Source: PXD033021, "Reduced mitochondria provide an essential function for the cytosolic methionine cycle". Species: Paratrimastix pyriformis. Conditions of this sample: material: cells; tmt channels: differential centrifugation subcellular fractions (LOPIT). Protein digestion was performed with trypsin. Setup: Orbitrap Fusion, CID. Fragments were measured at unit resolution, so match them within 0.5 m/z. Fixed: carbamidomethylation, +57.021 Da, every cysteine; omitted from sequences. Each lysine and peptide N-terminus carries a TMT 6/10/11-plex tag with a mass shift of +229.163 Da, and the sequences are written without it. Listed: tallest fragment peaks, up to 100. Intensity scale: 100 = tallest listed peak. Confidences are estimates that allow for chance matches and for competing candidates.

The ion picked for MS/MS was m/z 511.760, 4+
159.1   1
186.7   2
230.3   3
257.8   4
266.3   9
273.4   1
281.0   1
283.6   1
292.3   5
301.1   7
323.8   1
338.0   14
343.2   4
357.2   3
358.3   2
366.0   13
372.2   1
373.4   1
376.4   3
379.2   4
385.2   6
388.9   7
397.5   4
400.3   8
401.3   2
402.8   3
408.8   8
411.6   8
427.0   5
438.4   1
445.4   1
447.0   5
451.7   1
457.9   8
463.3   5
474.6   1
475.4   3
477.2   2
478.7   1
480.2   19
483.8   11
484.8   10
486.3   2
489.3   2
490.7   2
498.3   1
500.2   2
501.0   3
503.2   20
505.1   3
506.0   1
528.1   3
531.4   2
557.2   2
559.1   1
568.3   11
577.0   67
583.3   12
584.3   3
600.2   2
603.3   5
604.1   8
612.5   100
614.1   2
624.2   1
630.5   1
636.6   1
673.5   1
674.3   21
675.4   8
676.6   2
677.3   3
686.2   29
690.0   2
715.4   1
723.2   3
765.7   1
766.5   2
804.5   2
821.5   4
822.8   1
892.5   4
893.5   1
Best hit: AVNCFAWNHDHSK (very strong)
Chemical formula: C85[13C]8H136N24[15N]2O24S
Share of listed intensity explained: 60%
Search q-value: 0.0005
Species: Paratrimastix pyriformis
Stretches of unproven order: N3-C4, N8-D10
Peak identities: 612.5 (y8^2+); 577.0 (y7^2+); 686.2 (y9^2+); 674.3 (b4); 338.0 (b4^2+); 583.3 (y3-17); 568.3 (y7-17^2+ or y7-18^2+); 483.8 (y6^2+); 457.9 (y9^3+); 408.8 (y8^3+); 400.3 (b2); 675.4 (b4 13C); 301.1 (b1); 463.3 (y2); 821.5 (b5); 892.5 (b6); 584.3 (y3-17 13C); 376.4 (y1); 600.2 (y3); 401.3 (b2 13C); 893.5 (b6 13C)